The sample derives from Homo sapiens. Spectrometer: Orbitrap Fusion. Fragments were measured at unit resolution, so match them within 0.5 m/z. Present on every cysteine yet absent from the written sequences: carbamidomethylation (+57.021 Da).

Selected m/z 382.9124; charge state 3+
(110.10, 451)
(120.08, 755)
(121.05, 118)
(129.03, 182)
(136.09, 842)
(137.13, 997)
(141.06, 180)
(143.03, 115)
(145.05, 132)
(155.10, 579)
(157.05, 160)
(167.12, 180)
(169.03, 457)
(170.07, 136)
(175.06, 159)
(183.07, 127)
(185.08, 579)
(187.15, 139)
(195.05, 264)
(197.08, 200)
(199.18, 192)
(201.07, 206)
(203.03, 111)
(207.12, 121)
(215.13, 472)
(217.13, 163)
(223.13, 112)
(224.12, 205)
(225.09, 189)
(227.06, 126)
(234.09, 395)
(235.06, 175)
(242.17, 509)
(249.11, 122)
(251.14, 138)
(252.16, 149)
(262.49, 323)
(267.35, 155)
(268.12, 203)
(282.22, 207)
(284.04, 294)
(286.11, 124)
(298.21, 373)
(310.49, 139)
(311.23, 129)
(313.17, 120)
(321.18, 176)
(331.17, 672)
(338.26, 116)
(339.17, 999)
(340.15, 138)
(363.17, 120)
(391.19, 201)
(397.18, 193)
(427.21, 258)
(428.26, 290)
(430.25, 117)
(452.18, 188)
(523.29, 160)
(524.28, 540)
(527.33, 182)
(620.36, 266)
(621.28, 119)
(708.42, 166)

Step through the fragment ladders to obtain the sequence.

Precursor m/z 382.9124 at 3+ works out to 1145.715 Da neutral mass.

The y ions, taken from the C-terminus, build up from water plus a proton (19.018):
y? 155.10: +136.08 = a gap, left open
y? 242.17: +87.07 = S
y? 339.17: +97.00 = P
y? 452.18: +113.01 = L/I
y? 523.29: +71.11 = A
y? 620.36: +97.07 = P
Interval from the last y ion to the full peptide (MH+): 526.36 = a gap, left open

The b series is read from the N-terminus and starts from a proton (1.007):
b? 234.09: +233.08 = a gap, left open
b? 331.17: +97.08 = P
b? 428.26: +97.09 = P
b? 527.33: +99.07 = V

Combined: <233.08>PPVPALPS<136.08>. These steps give only the mass of each gap. Any L could be I.

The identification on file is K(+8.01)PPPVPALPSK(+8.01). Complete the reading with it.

K(+8.01)P accounts for the 233.08 gap (calc. 233.162).
K(+8.01) accounts for the 136.08 gap (calc. 136.109).
Calculated mass 1145.714 Da; observed 1145.715 Da.

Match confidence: confident
Interpreted peaks:
y1-H2O 137.13
y1 155.10
b4(2+) 215.13
b2-NH3 217.13
y2-H2O 224.12
b2 234.09
y2 242.17
y5(2+) 262.49
b3-H2O or b6(2+) 313.17
y3-H2O 321.18
b3 331.17
y3 339.17
b4 428.26
y4 452.18
y5 523.29
b5 527.33
y6 620.36
y6+i 621.28